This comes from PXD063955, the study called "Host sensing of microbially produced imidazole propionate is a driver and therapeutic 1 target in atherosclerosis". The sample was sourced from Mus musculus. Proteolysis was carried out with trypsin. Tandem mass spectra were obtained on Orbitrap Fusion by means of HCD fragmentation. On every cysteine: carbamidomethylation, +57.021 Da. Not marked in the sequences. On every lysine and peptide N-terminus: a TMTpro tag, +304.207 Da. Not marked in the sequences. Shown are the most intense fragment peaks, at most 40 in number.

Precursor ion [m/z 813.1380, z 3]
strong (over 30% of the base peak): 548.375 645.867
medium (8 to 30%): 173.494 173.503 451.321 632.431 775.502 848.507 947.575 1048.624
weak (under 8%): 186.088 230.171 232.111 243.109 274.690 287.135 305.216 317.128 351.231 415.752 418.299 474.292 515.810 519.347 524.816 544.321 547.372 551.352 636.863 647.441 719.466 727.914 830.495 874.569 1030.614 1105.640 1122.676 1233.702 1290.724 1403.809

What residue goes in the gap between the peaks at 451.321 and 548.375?
They sit 97.054 apart, and that matches proline (P) (residue mass 97.053).

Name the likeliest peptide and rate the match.
LTLSEVTGQGLCVGAVPK (confidence 0.99)

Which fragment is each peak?
186.088 -> internal GQ, 243.109 -> internal GQG, 274.690 -> y2^2+, 287.135 -> internal TGQ, 305.216 -> intact tag, 317.128 -> internal CVG, 351.231 -> y4-NH3^2+, 418.299 -> b1, 451.321 -> y1, 519.347 -> b2, 548.375 -> y2, 632.431 -> b3, 647.441 -> y3, 719.466 -> b4, 775.502 -> y5, 830.495 -> b5-H2O, 848.507 -> b5, 874.569 -> y6, 947.575 -> b6, 1030.614 -> b7-H2O, 1048.624 -> b7, 1105.640 -> b8, 1233.702 -> b9, 1290.724 -> b10, 1403.809 -> b11

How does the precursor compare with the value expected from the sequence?
The theoretical value, m/z 813.1375, yields a relative error of +0.6 ppm.

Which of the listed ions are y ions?
y1, y2, y3, y5 and y6.

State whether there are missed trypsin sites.
There are none.

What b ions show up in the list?
b1, b2, b3, b4, b5, b6, b7, b8, b9, b10 and b11.